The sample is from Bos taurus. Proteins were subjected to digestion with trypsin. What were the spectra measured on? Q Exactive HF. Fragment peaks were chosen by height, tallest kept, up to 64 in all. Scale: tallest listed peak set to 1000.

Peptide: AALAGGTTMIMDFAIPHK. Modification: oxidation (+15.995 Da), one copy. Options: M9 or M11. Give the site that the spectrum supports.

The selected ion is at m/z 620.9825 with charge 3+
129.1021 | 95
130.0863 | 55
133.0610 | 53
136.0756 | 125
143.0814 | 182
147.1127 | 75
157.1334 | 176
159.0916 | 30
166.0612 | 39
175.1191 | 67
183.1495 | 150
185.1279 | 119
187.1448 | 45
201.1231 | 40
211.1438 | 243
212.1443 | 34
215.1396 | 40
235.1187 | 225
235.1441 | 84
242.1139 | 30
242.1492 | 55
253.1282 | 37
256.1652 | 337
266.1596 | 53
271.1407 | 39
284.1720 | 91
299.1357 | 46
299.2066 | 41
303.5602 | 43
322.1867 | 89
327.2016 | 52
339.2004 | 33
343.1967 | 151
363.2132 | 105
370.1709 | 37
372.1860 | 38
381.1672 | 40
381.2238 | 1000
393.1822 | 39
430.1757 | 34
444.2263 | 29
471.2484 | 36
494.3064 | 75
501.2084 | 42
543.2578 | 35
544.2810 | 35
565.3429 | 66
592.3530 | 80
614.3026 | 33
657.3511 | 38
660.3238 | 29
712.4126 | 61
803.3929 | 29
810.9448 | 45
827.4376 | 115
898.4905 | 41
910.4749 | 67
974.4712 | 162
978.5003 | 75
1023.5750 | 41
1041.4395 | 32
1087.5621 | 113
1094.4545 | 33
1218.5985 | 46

M11 carries the modification: AALAGGTTMIM[Oxidation]DFAIPHK. The evidence from y9++ at 544.2810, y8+ at 974.4712 and y9+ at 1087.5621 fits M11 and not M9.

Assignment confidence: 99%
Explained peaks:
y1-H2O+	129.1021
y1-NH3+	130.0863
b2+	143.0814
y1+	147.1127
int. AL-CO	157.1334
int. IP-CO	183.1495
int. AL	185.1279
int. IP	211.1438
int. PH	235.1187
int. LAG	242.1492
b3+	256.1652
y2-H2O+	266.1596
y2+	284.1720
a4+	299.2066
b4+	327.2016
y3-H2O+	363.2132
y3+	381.2238
y4+	494.3064
y9++	544.2810
y5+	565.3429
y11++	660.3238
y6+	712.4126
y15++	803.3929
y7+	827.4376
y8-CH4SO+	910.4749
y8+	974.4712
y9+	1087.5621
y10+	1218.5985